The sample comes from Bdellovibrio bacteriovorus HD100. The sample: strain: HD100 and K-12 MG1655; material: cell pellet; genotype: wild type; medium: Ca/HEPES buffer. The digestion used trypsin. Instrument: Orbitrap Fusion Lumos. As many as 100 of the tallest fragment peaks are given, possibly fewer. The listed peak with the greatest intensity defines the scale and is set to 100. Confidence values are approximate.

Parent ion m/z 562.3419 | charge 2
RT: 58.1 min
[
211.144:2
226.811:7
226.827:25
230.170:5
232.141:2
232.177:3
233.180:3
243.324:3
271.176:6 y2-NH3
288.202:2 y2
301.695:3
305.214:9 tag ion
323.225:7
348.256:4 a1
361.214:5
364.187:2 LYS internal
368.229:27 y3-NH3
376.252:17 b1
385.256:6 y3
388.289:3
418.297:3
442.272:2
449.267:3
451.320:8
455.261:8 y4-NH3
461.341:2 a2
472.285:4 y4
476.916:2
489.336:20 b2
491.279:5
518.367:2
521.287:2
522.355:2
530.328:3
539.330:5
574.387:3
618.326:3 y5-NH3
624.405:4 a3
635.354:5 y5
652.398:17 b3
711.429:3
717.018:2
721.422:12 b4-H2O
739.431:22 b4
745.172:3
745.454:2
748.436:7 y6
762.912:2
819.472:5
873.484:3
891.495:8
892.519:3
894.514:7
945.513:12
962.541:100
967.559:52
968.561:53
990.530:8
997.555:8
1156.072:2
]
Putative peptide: (+304.21)-ALYSPIR - 0.65 / (+304.21)-AIYSPLR - 0.35
Observed mass: 1122.669 Da